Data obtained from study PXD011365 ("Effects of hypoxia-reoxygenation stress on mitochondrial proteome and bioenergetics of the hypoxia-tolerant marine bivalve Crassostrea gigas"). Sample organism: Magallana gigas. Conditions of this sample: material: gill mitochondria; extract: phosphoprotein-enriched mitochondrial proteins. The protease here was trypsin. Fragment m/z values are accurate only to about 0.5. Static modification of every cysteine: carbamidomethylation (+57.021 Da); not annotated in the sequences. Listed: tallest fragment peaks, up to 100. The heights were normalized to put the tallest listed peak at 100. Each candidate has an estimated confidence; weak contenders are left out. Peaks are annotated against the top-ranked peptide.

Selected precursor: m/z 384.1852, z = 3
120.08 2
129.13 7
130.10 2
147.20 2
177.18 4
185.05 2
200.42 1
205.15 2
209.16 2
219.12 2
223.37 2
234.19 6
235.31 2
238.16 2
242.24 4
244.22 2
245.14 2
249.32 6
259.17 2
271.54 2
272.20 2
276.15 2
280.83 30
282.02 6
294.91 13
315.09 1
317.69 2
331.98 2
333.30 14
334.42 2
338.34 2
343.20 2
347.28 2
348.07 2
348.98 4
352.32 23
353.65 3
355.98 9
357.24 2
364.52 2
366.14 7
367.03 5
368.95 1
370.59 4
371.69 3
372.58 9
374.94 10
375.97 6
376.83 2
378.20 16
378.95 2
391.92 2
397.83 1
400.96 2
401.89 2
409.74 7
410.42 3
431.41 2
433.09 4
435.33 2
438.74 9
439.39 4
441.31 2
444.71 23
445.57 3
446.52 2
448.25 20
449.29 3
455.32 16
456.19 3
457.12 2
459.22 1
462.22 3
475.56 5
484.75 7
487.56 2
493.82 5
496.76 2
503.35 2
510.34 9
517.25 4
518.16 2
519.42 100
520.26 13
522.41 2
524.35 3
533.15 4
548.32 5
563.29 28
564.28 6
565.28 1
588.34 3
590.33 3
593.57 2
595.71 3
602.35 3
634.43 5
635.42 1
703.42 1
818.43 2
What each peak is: 234.19 y2 +SK; 333.30 y3 +V; 448.25 y4 +D; 563.29 y5 +D; 634.43 y6 +A; 455.32 y8++ +DC; 519.42 y9++ +K; 242.24 b2 +IK; 517.25 b4 +DC; 588.34 b5 +A; 294.91 b5++; 352.32 b6++ +D; 510.34 y9-H2O++; 378.20 p-H2O+++; 449.29 y4 isotope; 564.28 y5 isotope; 635.42 y6 isotope
What it could be:
1) IKDCADDVSK: 99%
Mass error: +0.2 ppm
Intensity explained: 46%
Protein's organism: Magallana gigas